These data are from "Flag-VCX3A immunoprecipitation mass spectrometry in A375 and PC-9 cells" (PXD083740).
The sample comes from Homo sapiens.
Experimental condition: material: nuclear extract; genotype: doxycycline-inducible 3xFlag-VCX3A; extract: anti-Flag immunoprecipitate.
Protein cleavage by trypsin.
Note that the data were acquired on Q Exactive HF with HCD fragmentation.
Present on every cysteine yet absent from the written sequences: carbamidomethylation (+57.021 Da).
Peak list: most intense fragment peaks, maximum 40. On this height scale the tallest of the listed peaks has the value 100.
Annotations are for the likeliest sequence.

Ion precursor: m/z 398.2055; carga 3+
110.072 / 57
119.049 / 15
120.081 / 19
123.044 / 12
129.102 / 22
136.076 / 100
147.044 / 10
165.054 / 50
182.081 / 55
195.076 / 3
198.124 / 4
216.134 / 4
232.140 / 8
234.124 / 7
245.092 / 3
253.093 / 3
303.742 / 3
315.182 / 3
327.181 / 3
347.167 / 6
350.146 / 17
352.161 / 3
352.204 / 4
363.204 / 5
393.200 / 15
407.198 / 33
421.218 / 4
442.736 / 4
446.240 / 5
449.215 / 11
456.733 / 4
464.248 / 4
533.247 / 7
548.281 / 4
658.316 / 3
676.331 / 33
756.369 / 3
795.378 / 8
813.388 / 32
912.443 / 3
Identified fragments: 182.081 y1, 216.134 b2, 363.204 b3, 464.248 b4, 676.331 b6, 813.388 b7, 407.198 b7++, 456.733 b8++, 198.124 b2-H2O, 446.240 b4-H2O, 658.316 b6-H2O, 795.378 b7-H2O, 253.093 DH internal, 350.146 PDH internal, 352.161 DHV internal, 449.215 PDHV internal, 548.281 PDHVV internal, 110.072 imm H, 120.081 imm F, 136.076 imm Y
ID: KSFTPDHVVY
Assignment confidence: 99%
Cleavages seen: 7 of 9; Source protein: Caveolae-associated protein 1 (CAVIN1, Q6NZI2); Residues: 299-308